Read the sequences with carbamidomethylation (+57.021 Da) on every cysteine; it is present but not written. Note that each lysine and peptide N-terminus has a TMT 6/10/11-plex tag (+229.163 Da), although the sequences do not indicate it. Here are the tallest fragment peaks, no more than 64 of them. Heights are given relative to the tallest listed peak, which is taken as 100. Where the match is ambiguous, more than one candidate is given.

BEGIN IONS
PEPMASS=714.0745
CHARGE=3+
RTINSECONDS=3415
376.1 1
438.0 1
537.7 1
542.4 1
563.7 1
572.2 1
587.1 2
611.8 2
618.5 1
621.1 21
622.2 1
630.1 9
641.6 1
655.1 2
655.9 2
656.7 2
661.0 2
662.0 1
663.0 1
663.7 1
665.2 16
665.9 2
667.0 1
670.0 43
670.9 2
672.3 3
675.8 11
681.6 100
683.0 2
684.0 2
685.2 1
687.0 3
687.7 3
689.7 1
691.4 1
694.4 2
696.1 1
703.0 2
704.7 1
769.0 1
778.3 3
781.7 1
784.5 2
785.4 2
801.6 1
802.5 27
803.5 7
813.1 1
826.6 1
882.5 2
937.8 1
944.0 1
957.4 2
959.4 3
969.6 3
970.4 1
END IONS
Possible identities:
1. RS(+79.97)SIIKDPSNQK, probability 60%
2. RSS(+79.97)IIKDPSNQK, probability 35%
Peak annotations under the best match:
b7-H3PO4++ 621.1
b7-H2O++ 661.0
b7++ 670.0
prec-H3PO4+++ 681.6
y8++ 694.4
y5+ 802.5
y5+ 13C 803.5

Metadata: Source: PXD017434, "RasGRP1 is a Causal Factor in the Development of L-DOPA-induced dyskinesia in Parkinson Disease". The specimen is from Mus musculus. The sample: material: striatum; treatment: L-DOPA; extract: phosphopeptide enrichment (Fe-NTA). Proteins were digested with trypsin. Fragmentation by CID; spectra measured on Orbitrap Fusion. The fragment scans are low resolution (about ±0.5 m/z).